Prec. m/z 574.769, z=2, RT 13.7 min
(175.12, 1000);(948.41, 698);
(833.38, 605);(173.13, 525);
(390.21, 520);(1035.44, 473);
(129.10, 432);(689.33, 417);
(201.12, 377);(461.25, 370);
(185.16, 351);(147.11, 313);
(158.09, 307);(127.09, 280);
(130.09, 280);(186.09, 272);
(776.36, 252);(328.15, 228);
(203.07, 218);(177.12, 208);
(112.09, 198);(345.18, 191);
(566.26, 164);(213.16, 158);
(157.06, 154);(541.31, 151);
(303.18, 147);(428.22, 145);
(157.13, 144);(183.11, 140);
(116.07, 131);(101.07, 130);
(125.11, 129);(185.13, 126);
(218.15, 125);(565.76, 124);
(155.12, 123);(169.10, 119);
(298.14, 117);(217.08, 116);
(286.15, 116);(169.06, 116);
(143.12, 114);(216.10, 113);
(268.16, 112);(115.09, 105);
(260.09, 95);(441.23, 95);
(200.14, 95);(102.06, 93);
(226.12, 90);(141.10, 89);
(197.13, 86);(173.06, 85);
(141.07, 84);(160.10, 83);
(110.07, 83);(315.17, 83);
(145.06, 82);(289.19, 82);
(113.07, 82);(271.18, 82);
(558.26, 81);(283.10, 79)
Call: LSDGSNNASQR, probability 99%
Modifications: none | Formula: C43H73N17O20 | Theoretical neutral mass: 1147.5218 Da | Intensity explained: 58% | Bond coverage: 9 of 10 | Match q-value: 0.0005
Annotated peaks:
y1 +R 175.12
y2 +Q 303.18
y3 +S 390.21
y4 +A 461.25
y6 +NN 689.33
y7 +S 776.36
y8 +G 833.38
y9 +D 948.41
y10 +S 1035.44
b2 +LS 201.12
y1-NH3 158.09
y2-NH3 286.15
y5-NH3 558.26
b2-H2O 183.11
b3-H2O 298.14
a2 173.13
parent-H2O 2+ 565.76
internal-GS 145.06
internal-DG 173.06
internal-NA 186.09
internal-SD 203.07
internal-SQ 216.10
internal-SDG 260.09
imm. Q 101.07
imm. R-NH3 112.09
parent-H2O 2+ M+1 566.26

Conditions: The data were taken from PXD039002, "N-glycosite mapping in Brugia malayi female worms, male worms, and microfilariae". Sample species: Brugia malayi. Conditions of this sample: material: microfilariae; time: microfilariae; treatment: PNGase F deglycosylation in 18O water; extract: total tryptic peptides (no enrichment). Digested with trypsin. Measured on Q Exactive (HCD).